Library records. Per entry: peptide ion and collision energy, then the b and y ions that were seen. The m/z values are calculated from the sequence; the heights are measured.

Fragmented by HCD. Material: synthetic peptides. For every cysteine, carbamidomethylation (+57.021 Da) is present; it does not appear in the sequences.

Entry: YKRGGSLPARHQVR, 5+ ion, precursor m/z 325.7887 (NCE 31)
175.12 21 [y1], 270.16 4 [y4^2], 274.19 9 [y2], 281.66 1 [b5^2], 288.50 13 [y7^3],
325.17 7 [b6^2], 348.21 6 [y5^2], 362.88 1 [b10^3], 381.72 3 [b7^2], 383.73 35 [y6^2],
402.25 10 [y3], 432.25 100 [y7^2], 448.27 1 [b3], 451.25 4 [b12^3], 488.79 2 [y8^2],
539.30 11 [y4], 543.81 1 [b10^2], 562.31 4 [b5], 649.34 3 [b6], 762.43 1 [b7]

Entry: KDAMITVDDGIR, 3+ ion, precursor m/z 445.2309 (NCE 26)
173.12 1 [y3^2], 175.12 7 [y1], 244.13 7 [b2], 288.14 3 [y5^2], 288.20 1 [y2],
315.17 2 [b3], 330.67 6 [b6^2], 337.68 4 [y6^2], 345.22 33 [y3], 444.74 4 [y8^2],
446.21 21 [b4], 460.25 31 [y4], 559.29 31 [b5], 575.28 100 [y5], 660.34 29 [b6],
674.35 32 [y6], 759.41 3 [b7], 775.39 14 [y7]

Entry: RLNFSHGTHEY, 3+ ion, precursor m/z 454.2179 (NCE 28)
182.08 81 [y1], 372.16 19 [y6^2], 378.20 10 [b6^2], 384.24 25 [b3], 406.71 6 [b7^2],
415.68 5 [y7^2], 457.24 100 [b8^2], 489.21 5 [y8^2], 525.77 69 [b9^2], 531.30 25 [b4],
590.29 34 [b10^2], 606.25 29 [y5], 618.34 38 [b5], 743.31 19 [y6], 755.39 7 [b6],
913.46 13 [b8]

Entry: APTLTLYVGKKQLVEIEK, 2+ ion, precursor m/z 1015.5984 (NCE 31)
147.11 29 [y1], 169.10 56 [b2], 270.14 100 [b3], 276.16 45 [y2], 383.23 33 [b4],
389.24 36 [y3], 484.28 43 [b5], 518.28 39 [y4], 597.36 18 [b6], 617.35 36 [y5],
730.43 25 [y6], 824.49 12 [y14^2], 858.49 16 [y7], 859.49 18 [b8], 881.03 11 [y15^2],
986.59 29 [y8]

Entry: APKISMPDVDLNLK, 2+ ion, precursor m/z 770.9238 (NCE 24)
147.11 5 [y1], 169.10 12 [b2], 260.20 6 [y2], 297.19 39 [b3], 374.24 5 [y3],
410.28 63 [b4], 487.32 17 [y4], 497.31 16 [b5], 527.77 1 [b10^2], 602.35 5 [y5],
628.35 61 [b6], 641.33 5 [b12^2], 686.88 85 [y12^2], 697.87 5 [b13^2], 701.42 11 [y6],
735.41 38 [y13^2], 816.45 2 [y7], 840.43 7 [b8], 913.50 100 [y8], 939.50 4 [b9],
1044.54 24 [y9], 1054.52 10 [b10], 1131.57 100 [y10], 1167.61 4 [b11], 1244.66 39 [y11],
1281.65 5 [b12], 1372.75 10 [y12], 1394.73 4 [b13]

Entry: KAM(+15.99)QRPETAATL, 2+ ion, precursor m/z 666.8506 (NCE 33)
132.10 13 [y1], 200.14 7 [b2], 233.15 66 [y2], 304.19 4 [y3], 347.17 2 [b3],
429.22 5 [b7^2], 475.23 2 [b4], 479.74 16 [b8^2], 515.26 49 [b9^2], 550.78 100 [b10^2],
601.30 65 [b11^2], 631.33 11 [b5], 702.37 5 [y7], 857.43 6 [b7], 858.47 7 [y8],
958.48 3 [b8], 986.53 6 [y9], 1029.51 11 [b9], 1100.55 25 [b10], 1133.56 8 [y10],
1201.60 4 [b11], 1204.60 12 [y11]

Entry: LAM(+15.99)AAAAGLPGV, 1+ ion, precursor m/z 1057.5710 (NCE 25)
272.16 10 [y3], 332.16 2 [b3], 385.24 2 [y4], 403.20 3 [b4], 474.24 10 [b5],
513.30 3 [y6], 545.28 17 [b6], 584.34 3 [y7], 616.31 20 [b7], 673.33 71 [b8],
726.41 1 [y9], 786.42 100 [b9], 873.45 1 [y10], 883.47 2 [b10], 940.49 1 [b11]

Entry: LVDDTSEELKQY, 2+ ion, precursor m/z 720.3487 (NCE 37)
182.08 37 [y1], 213.16 100 [b2], 310.14 48 [y2], 328.19 27 [b3], 438.23 87 [y3],
443.21 12 [b4], 544.26 4 [b5], 551.32 17 [y4], 680.36 6 [y5], 760.34 1 [b7],
809.40 3 [y6], 889.38 4 [b8], 896.44 5 [y7], 997.48 4 [y8], 1002.46 1 [b9],
1112.51 2 [y9], 1227.54 8 [y10], 1258.62 1 [b11], 1326.61 1 [y11]

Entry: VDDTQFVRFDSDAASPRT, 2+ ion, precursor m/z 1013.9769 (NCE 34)
330.13 7 [b3], 373.22 17 [y3], 431.18 7 [b4], 460.25 8 [y4], 531.29 5 [y5],
559.24 7 [b5], 602.33 83 [y6], 706.30 7 [b6], 717.35 7 [y7], 734.86 4 [y13^2],
798.89 28 [y14^2], 804.38 36 [y8], 849.42 100 [y15^2], 906.93 71 [y16^2], 919.41 10 [y9],
954.45 6 [b17^2], 961.47 5 [b8], 1066.48 16 [y10], 1223.57 39 [b10], 1425.63 48 [b12],
1496.67 5 [b13], 1567.70 9 [b14], 1654.73 7 [b15]

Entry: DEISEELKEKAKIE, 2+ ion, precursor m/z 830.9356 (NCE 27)
148.06 7 [y1], 245.08 46 [b2], 261.14 21 [y2], 358.16 18 [b3], 389.24 18 [y3],
445.19 8 [b4], 460.28 9 [y4], 588.37 13 [y5], 608.84 5 [y10^2], 636.82 8 [b11^2],
652.36 19 [y11^2], 700.87 79 [b12^2], 703.28 12 [b6], 708.90 22 [y12^2], 717.41 8 [y6],
757.41 100 [b13^2], 773.42 15 [y13^2], 816.36 7 [b7], 845.51 16 [y7], 958.59 12 [y8],
1073.50 7 [b9], 1087.64 8 [y9], 1201.59 9 [b10], 1216.68 3 [y10], 1272.63 8 [b11],
1303.71 11 [y11]

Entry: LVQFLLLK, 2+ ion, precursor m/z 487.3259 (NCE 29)
147.11 11 [y1], 213.16 33 [b2], 260.20 16 [y2], 341.22 7 [b3], 373.28 18 [y3],
381.25 3 [y6^2], 430.78 3 [y7^2], 486.36 13 [y4], 488.29 3 [b4], 601.37 3 [b5],
633.43 34 [y5], 714.45 1 [b6], 761.49 100 [y6], 860.56 23 [y7]

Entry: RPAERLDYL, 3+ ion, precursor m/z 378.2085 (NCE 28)
132.10 9 [y1], 254.16 1 [b2], 295.17 1 [y2], 305.67 2 [b5^2], 362.22 1 [b6^2],
419.73 100 [b7^2], 454.24 1 [b4], 501.26 10 [b8^2], 838.45 1 [b7]

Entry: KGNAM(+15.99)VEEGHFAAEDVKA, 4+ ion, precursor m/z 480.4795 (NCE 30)
186.12 3 [b2], 218.15 43 [y2], 259.62 40 [b5^2], 300.17 5 [b3], 309.16 8 [b6^2],
317.22 43 [y3], 371.20 100 [b4], 373.68 2 [b7^2], 432.25 13 [y4], 494.25 12 [y9^2],
518.24 59 [b5], 522.76 15 [y10^2], 561.29 14 [y5], 587.28 35 [y11^2], 608.77 6 [b11^2],
617.31 27 [b6], 632.33 23 [y6], 644.29 11 [b12^2], 651.80 41 [y12^2], 701.34 33 [y13^2],
703.36 16 [y7], 850.43 10 [y8]